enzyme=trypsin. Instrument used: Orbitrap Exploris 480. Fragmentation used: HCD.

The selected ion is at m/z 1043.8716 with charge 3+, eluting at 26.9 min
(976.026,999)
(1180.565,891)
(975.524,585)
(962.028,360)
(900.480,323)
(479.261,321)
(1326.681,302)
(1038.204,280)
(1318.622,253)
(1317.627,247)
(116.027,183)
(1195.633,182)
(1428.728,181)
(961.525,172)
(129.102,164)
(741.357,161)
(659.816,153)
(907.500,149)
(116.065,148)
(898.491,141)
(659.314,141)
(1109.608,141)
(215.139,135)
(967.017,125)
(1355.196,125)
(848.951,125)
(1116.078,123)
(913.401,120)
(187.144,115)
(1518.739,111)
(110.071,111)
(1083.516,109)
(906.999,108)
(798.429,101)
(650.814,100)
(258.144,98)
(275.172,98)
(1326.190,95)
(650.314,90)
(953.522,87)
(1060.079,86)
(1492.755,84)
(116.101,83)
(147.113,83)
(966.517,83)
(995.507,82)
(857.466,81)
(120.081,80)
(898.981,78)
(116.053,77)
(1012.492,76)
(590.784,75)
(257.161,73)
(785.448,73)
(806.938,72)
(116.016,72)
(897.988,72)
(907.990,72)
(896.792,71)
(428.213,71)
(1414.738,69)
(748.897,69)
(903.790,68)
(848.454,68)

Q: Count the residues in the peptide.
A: Its length is 29 residues.

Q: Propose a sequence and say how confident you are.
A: TLVESRVDGKNNVTVTVHPAVGDFDGFQK
Probability correct: 0.99
Runners-up: none found

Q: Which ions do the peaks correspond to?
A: y1 = 147.113 | y2 = 275.172 | y4 = 479.261 | y6 = 741.357 | y8 = 913.401 | y10 = 1083.516 | y11 = 1180.565 | y11(2+) = 590.784 | y12 = 1317.627 | y12(2+) = 659.314 | b2 = 215.139 | b7 = 785.448 | b8 = 900.480 | b15(2+) = 806.938 | b16(2+) = 857.466 | b17(2+) = 906.999 | b18(2+) = 975.524 | b25(2+) = 1326.190 | y1-H2O = 129.102 | y2-H2O = 257.161 | y2-NH3 = 258.144 | y12-H2O(2+) = 650.314 | b14-NH3(2+) = 748.897 | b15-NH3(2+) = 798.429 | b16-H2O(2+) = 848.454 | b16-NH3(2+) = 848.951 | b17-H2O(2+) = 897.988 | b17-NH3(2+) = 898.491 | b18-H2O(2+) = 966.517 | b18-NH3(2+) = 967.017 | a2 = 187.144 | parent-NH3(3+) = 1038.204 | Imm-H = 110.071 | Imm-F = 120.081 | y12-H2O(2+) M+1 = 650.814 | y12(2+) M+1 = 659.816 | b17(2+) M+1 = 907.500 | b18(2+) M+1 = 976.026 | y12 M+1 = 1318.622

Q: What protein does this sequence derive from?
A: Glycoside hydrolase family 31 (Amuc_1008, B2UQU9), residues 723 to 751.

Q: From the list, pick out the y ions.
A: y1, y2, y4, y6, y8, y10, y11 and y12.

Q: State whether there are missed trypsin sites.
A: 2: after R6 and K10.